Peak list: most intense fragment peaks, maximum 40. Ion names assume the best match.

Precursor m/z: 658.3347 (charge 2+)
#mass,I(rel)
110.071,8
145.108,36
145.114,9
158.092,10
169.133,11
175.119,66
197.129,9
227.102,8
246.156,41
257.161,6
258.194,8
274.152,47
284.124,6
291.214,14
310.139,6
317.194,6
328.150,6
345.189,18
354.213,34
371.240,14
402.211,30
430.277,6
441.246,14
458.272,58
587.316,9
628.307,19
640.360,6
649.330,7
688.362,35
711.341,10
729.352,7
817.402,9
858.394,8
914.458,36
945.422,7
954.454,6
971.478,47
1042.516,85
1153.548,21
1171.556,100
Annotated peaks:
  175.119 y1
  371.240 y3
  458.272 y4
  587.316 y5
  688.362 y6
  817.402 y7
  914.458 y8
  971.478 y9
  1042.516 y10
  274.152 b1
  345.189 b2
  402.211 b3
  628.307 b5
  729.352 b6
  858.394 b7
  945.422 b8
  158.092 y1-NH3
  257.161 y2-NH3
  354.213 y3-NH3
  441.246 y4-NH3
  954.454 y9-NH3
  711.341 b6-H2O
  246.156 a1
  317.194 a2
  649.330 p-H2O++
  169.133 int. PV-CO
  197.129 int. PV
  227.102 int. PE
  284.124 int. GPE
  310.139 int. PET-H2O
  328.150 int. PET
  145.108 cleaved tag
Possible identities:
- (+144.10)-EAGPETESPVR - 99%
Elemental formula: C52[13C]3H90N15[15N]O21; Theoretical neutral mass: 1314.6537 Da; Error: +0.8 ppm; Bond coverage: 9 of 10; Source protein: Peptidyl-prolyl cis-trans isomerase FKBP11 (Fkbp11, Q9D1M7); Protein positions: 26-36; Protein's organism: Mus musculus; Precursor neutral mass: 1314.655 Da

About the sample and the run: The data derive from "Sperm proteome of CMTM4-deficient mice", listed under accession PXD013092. The sample was obtained from Mus musculus. Proteins were digested with trypsin. For these measurements the instrument was Q Exactive.